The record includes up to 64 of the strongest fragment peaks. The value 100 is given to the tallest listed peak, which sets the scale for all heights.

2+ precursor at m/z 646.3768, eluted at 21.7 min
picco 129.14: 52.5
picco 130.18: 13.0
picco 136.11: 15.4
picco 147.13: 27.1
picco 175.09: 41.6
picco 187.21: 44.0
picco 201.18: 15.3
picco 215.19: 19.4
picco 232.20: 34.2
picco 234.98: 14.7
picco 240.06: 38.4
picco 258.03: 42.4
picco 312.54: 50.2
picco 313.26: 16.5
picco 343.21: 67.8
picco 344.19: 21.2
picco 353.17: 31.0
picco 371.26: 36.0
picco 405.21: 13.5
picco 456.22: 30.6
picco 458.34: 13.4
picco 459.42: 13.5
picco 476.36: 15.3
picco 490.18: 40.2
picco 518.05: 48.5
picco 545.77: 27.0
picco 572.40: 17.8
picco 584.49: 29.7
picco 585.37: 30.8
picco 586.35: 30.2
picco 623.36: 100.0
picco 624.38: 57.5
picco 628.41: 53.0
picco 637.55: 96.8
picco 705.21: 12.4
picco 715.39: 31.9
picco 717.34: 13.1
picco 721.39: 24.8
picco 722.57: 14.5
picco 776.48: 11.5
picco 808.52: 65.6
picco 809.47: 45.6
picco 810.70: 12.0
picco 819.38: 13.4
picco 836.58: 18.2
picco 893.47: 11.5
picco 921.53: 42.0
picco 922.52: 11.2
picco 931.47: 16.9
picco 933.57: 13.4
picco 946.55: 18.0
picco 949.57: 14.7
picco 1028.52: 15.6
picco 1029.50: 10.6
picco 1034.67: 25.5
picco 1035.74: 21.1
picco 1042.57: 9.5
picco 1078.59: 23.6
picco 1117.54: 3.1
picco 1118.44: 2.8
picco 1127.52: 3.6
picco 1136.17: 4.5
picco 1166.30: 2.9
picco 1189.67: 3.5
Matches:
1) EQLLSHKLPAR (0.99)
Chemical formula: C57H98N18O16
Cleavages seen: 8 of 10
Protein: E3 ubiquitin-protein ligase listerin (LTN1, O94822)
Identified fragments: y1 at 175.09, b2-H2O at 240.06, b2 at 258.03, y3 or a3 at 343.21, b3-H2O at 353.17, b3 at 371.26, y4 at 456.22, y9 2+ at 518.05, y5 at 584.49, precursor-H2O 2+ at 637.55, y6 at 721.39, y6 M+1 at 722.57, y7 at 808.52, b7-NH3 at 819.38, b7 at 836.58, y8 at 921.53, y8 M+1 at 922.52, b8-H2O at 931.47, b8 at 949.57, b9-H2O at 1028.52, b9-H2O M+1 at 1029.50, y9 at 1034.67, y9 M+1 at 1035.74, b10 at 1117.54

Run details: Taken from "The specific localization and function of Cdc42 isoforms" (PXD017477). Sample from Homo sapiens. Experimental condition: strain: HEK; material: cell lysate; extract: GFP-Trap immunoprecipitation, on-bead trypsin/LysC digest; time: 2 days after transfection. Cleavage enzyme: trypsin. Acquisition details: instrument Orbitrap Fusion, fragmentation HCD. Fragment m/z values are accurate only to about 0.5.